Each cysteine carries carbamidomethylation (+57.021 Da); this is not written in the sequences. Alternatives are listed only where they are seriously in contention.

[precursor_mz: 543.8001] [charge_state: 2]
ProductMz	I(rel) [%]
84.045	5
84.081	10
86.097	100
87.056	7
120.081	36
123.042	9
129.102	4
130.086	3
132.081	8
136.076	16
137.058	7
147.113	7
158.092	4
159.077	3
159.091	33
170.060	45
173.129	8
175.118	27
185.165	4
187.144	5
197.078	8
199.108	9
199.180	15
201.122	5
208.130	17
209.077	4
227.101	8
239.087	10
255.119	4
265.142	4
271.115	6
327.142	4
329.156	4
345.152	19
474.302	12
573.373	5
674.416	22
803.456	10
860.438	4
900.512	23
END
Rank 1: WPETVSVIR (confidence 99%)
Formula: C50H79N13O14
Mass error: -1.2 ppm
Cleavages seen: 6 of 8
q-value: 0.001
Protein: Dissimilatory sulfite reductase beta subunit (CDV28_10160, A0A521G566)
Measured neutral mass: 1085.586 Da
Ions assigned:
84.045 immonium E-H2O
86.097 immonium L/I
158.092 y1-NH3+
159.091 immonium W
173.129 int. TV-CO
175.118 y1+
199.108 int. PE-CO
201.122 int. TV
227.101 int. PE
474.302 y4+
573.373 y5+
674.416 y6+
803.456 y7+
900.512 y8+

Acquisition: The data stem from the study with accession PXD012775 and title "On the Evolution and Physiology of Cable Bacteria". The sample originates from Candidatus Electronema. Metaproteomics of freshwater sediment enriched in the cable bacterium Candidatus Electronema sp. GS, used to support genome-based models of sulfide oxidation, carbon fixation and long-distance electron transport. Lysate aliquots were solubilized in water or 20–100% formic acid to depolymerize resistant proteins before label-free proteomics. Recorded for this sample: material: freshwater sediment enrichment lysate. The proteins had been digested by trypsin. The data come from Q Exactive. Where isotope peaks gave a fragment's charge, it was converted to its singly charged m/z.